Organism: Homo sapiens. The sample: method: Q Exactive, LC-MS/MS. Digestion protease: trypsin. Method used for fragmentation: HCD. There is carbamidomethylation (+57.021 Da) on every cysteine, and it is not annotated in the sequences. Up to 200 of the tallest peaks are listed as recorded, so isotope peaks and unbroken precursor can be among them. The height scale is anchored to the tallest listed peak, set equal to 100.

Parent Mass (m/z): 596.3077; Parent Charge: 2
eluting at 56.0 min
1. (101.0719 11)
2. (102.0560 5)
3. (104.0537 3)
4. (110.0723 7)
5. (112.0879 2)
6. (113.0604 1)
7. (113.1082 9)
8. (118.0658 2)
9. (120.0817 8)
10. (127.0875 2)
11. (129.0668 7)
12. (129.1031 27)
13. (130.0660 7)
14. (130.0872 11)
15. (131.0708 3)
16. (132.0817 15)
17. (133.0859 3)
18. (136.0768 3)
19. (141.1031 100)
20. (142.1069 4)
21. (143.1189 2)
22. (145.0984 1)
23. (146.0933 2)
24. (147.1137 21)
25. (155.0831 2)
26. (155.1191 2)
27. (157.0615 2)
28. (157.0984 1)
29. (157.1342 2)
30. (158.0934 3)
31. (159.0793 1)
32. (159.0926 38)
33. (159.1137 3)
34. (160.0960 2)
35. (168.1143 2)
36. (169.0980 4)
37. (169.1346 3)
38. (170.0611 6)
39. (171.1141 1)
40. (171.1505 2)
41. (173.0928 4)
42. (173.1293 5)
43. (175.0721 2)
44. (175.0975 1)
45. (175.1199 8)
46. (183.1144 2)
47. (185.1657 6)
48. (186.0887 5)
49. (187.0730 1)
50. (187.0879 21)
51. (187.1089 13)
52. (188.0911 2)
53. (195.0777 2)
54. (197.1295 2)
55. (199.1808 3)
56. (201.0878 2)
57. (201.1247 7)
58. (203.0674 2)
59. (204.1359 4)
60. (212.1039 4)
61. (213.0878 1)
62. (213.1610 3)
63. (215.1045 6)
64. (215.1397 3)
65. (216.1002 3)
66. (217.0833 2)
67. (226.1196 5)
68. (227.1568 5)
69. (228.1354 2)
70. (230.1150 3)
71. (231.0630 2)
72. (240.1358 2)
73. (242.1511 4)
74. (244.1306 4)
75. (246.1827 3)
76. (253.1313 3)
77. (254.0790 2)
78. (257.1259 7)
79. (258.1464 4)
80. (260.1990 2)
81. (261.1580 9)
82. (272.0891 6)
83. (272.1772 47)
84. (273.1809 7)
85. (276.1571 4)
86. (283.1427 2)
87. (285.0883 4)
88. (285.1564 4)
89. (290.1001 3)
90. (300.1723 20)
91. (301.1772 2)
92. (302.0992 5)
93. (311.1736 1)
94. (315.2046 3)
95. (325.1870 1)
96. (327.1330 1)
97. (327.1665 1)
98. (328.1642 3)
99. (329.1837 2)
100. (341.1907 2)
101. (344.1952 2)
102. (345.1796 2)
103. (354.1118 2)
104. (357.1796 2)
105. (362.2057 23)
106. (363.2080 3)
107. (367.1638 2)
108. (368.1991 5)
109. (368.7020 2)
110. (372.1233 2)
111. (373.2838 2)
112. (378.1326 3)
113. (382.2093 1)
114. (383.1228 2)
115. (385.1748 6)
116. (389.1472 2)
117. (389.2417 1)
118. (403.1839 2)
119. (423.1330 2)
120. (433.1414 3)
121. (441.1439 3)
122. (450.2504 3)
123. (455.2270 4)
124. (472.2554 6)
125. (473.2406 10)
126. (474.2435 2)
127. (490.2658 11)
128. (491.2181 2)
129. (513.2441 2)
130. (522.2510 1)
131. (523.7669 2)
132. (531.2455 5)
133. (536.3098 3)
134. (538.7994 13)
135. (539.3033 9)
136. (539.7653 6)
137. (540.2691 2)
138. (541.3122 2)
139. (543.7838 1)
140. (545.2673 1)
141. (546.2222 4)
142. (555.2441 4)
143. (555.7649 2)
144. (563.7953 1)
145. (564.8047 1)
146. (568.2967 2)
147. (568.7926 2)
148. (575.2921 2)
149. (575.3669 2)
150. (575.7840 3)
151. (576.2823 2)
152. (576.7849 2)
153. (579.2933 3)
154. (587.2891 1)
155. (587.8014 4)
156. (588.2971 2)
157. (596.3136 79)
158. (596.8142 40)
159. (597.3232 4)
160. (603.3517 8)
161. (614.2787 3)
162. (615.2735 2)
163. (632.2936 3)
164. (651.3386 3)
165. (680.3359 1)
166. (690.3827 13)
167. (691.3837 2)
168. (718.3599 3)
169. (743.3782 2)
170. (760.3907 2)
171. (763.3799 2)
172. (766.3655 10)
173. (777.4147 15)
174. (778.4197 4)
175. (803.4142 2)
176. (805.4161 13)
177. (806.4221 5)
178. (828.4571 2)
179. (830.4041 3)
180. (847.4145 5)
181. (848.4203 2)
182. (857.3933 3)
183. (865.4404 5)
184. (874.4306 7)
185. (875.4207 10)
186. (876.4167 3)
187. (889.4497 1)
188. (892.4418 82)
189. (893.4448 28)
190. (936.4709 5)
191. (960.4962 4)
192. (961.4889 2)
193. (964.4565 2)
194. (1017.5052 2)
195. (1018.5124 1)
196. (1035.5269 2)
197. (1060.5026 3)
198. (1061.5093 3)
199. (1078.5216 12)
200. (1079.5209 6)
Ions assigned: y1 +K at 147.1137, y2 +N at 261.1580, y3 +T at 362.2057, y4 +Q at 490.2658, y5 +L at 603.3517, y6 +S at 690.3827, y7 +S at 777.4147, y8 +N(deam) at 892.4418, y9 +W at 1078.5216, y9^2 at 539.7653, b2 +IW at 300.1723, b7 at 830.4041, y1-18 at 129.1031, y1-17 at 130.0872, y2-17 at 244.1306, y3-18 at 344.1952, y3-17 at 345.1796, y4-18 at 472.2554, y4-17 at 473.2406, y7-17 at 760.3907, y8-18 at 874.4306, y8-17 at 875.4207, y9-18 at 1060.5026, a2 at 272.1772, int. SS-18 at 157.0615, int. SL-28 at 173.1293, int. SS at 175.0721, int. SL-18 at 183.1144, int. SL at 201.1247, int. N(deam)S at 203.0674, int. QT-18 at 212.1039, int. TN at 216.1002, int. QT at 230.1150, int. LQ at 242.1511, int. N(deam)SS-18 at 272.0891, int. N(deam)SS at 290.1001, int. SLQ-18 at 311.1736, int. SLQ at 329.1837, int. WN(deam)S at 389.1472, int. N(deam)SSL at 403.1839, Q immonium at 101.0719, W immonium at 159.0926, W immonium iso1 at 160.0960, a2 iso1 at 273.1809, b2 iso1 at 301.1772, y3 iso1 at 363.2080, y4-17 iso1 at 474.2435, y9^2 iso1 at 540.2691, y6 iso1 at 691.3837, y7 iso1 at 778.4197, y8-17 iso1 at 876.4167, y8 iso1 at 893.4448, y9-18 iso1 at 1061.5093, y9 iso1 at 1079.5209
Proposed peptide: IWN(deam)SSLQTNK, probability 99%
Modified residues: deamidation on N3
Molecular formula: C52H82N14O18
Source protein: Carnitine O-acetyltransferase (CRAT, P43155)
Residues: 236-245
Organism: Homo sapiens
Neutral mass: 1190.601 Da
Residues the ladder does not order: none